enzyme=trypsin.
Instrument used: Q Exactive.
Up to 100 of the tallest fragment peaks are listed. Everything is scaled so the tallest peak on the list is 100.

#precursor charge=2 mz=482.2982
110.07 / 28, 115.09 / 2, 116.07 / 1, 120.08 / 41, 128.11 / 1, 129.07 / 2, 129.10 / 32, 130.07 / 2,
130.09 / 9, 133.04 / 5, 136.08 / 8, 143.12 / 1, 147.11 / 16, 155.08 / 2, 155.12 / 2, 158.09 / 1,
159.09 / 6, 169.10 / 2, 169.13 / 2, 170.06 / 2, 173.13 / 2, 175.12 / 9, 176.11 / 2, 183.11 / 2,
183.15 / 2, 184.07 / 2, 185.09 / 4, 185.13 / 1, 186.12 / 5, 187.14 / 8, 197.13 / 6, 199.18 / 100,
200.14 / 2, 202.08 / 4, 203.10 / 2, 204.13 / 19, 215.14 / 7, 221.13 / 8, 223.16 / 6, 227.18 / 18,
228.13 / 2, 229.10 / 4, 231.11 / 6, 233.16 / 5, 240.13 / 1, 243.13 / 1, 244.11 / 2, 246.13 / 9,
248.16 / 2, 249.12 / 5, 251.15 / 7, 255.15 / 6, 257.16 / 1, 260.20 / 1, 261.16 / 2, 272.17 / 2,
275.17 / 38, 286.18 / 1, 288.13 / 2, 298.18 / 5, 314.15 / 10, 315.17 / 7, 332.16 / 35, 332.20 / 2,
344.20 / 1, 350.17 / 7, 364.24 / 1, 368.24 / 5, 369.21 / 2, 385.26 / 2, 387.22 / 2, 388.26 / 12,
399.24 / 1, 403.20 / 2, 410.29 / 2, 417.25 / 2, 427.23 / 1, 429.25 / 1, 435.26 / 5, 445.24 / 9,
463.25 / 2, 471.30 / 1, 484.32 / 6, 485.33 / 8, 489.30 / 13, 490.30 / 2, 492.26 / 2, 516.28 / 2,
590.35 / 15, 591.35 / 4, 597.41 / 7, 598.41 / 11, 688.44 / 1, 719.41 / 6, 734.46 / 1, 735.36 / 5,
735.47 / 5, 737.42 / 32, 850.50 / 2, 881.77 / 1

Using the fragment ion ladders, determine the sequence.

The uncharged mass of the precursor at m/z 482.2982 (2+) is 962.582 Da.

Start at 19.018 (water plus a proton) and follow the y series from the C-terminus:
y1 147.11: +128.09 = K
y2 204.13: +57.02 = G
y3 275.17: +71.04 = A
y4 388.26: +113.09 = L/I
y5 489.30: +101.04 = T
y6 590.35: +101.05 = T
y7 737.42: +147.07 = F
y8 850.50: +113.08 = L/I
The gap from the last y ion to the whole peptide (MH+) is 113.09, which corresponds to L/I

Match: LIFTTIAGK, calculated mass 962.580 Da. Telling L from I takes more than these masses.

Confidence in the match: 99%
Peak labels:
199.18	a2
120.08	imm F
275.17	y3
332.16	int FTT-H2O
737.42	y7
129.10	y1-H2O
204.13	y2
227.18	b2
147.11	y1
590.35	y6
489.30	y5
388.26	y4
130.09	y1-NH3
187.14	int TI-CO
221.13	int FT-CO
215.14	int TI
350.17	int FTT
231.11	int FT-H2O
719.41	y7-H2O
197.13	int TI-H2O
186.12	y2-H2O
233.16	int IF-CO
249.12	int FT
185.09	int TT-H2O
387.22	int TTIA
850.50	y8
203.10	int TT
129.07	int AG
369.21	y7++
261.16	int IF
471.30	y5-H2O
257.16	y3-H2O
185.13	int IA
286.18	int TIA